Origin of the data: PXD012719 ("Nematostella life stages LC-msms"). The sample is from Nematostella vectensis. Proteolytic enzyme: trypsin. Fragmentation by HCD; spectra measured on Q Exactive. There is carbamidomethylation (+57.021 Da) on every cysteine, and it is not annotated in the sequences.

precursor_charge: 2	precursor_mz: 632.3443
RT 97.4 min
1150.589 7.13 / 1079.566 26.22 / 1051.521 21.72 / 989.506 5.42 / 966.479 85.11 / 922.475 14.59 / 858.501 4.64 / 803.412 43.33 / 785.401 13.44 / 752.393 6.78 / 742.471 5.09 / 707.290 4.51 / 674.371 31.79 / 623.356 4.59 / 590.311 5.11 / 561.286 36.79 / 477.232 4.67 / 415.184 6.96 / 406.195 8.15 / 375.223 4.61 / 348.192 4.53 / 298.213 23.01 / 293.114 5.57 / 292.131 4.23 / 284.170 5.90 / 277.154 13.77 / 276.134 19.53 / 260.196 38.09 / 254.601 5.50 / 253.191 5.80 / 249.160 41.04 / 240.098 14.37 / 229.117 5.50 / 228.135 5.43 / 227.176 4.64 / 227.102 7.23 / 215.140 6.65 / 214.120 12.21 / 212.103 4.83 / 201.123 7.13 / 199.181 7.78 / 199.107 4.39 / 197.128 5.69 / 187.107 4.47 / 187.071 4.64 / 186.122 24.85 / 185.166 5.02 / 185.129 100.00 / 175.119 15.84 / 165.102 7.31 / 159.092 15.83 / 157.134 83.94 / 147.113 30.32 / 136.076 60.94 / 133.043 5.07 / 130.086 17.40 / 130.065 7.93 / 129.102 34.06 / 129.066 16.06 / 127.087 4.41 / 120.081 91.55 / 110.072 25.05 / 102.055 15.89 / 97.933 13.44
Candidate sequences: {"LAIYELGEDIK": 0.99}
Calculated monoisotopic mass: 1262.6758 Da
Protein match: Uncharacterized protein (NEMVEDRAFT_v1g235305, A7SDG1)
Location: 171-181
Protein's organism: Nematostella vectensis
Neutral mass: 1262.674 Da
Assigned peaks: imm E at 102.06, y1-H2O at 129.10, y1-NH3 at 130.09, imm Y at 136.08, y1 at 147.11, a2 at 157.13, b2 at 185.13, int GE at 187.07, int DI-CO at 201.12, int DI at 229.12, int IY-CO at 249.16, y2 at 260.20, int IY at 277.15, int YE at 293.11, b3 at 298.21, int AIY at 348.19, y3 at 375.22, int IYE at 406.20, int LGED at 415.18, int AIYE at 477.23, y5 at 561.29, b5 at 590.31, y6 at 674.37, y7-H2O at 785.40, y7 at 803.41, y8 at 966.48, y9 at 1079.57, y10 at 1150.59